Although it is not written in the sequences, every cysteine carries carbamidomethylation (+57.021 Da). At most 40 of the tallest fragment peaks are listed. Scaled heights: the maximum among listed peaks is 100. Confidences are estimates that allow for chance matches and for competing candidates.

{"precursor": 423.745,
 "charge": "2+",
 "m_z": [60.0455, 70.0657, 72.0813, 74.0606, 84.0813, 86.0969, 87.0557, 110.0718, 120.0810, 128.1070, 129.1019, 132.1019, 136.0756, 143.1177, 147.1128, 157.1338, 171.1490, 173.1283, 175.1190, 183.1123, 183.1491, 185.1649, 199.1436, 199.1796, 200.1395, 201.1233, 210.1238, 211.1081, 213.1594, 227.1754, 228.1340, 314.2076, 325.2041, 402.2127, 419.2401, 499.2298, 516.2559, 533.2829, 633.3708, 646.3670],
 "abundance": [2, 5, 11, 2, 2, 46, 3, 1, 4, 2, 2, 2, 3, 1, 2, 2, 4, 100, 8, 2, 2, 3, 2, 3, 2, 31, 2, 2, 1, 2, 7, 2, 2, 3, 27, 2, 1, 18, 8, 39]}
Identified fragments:
175.1190,y1+ +R
419.2401,y3+ +PF
533.2829,y4+ +N
646.3670,y5+ +L
201.1233,b2+ +SI
314.2076,b3+ +L
402.2127,y3-NH3+
516.2559,y4-NH3+
183.1123,b2-H2O+
60.0455,a1+
173.1283,a2+
199.1796,int IL-CO
200.1395,int LN-CO
227.1754,int IL
228.1340,int LN
70.0657,imm. P
86.0969,imm. L/I
87.0557,imm. N
120.0810,imm. F
Top candidate: SILNPFR
Certainty: probable, 95%
Modifications: none | Chemical formula: C39H63N11O10 | Intensity explained: 84% | Residues whose order the peaks leave open: S1-I2, P5-F6

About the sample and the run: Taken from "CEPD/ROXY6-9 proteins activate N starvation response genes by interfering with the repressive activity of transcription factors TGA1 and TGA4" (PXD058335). The sample was sourced from Arabidopsis thaliana. Sample conditions: strain: Col-0; material: root; treatment: biotin 150 µM, 1 h; extract: streptavidin pull-down of biotinylated proteins. Digestion enzyme: trypsin. MS instrument: Q Exactive HF. Multiply charged fragments may be listed at their singly charged m/z, since the data were charge-deconvoluted.